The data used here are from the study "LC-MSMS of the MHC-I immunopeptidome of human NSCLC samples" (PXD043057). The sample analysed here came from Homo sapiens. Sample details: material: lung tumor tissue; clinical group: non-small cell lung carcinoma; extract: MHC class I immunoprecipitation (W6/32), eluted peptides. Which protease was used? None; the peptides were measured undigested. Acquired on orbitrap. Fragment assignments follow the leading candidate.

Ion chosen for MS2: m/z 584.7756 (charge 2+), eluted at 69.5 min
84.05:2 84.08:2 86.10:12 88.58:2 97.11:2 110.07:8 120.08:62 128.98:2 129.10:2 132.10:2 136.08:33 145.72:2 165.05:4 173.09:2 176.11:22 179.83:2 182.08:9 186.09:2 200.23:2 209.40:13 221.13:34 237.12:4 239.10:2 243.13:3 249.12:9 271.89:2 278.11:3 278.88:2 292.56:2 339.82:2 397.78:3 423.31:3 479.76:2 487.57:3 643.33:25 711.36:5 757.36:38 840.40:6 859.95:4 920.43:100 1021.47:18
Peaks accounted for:
ion	m/z
y1 +Y	182.08
y5	643.33
y6 +N	757.36
y7 +Y	920.43
y8 +T	1021.47
b2 +FT	249.12
b7	840.40
a2	221.13
internal-YN	278.11
imm. F	120.08
imm. Y	136.08
Candidate sequences:
1. FTYNGRTFY (prob. 99%)
Molecular formula: C56H73N13O15
Intensity explained: 73%
Bond coverage: 6 of 8
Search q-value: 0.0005
From protein: Fibronectin (FN1, P02751)
Organism: Homo sapiens
Measured neutral mass: 1167.537 Da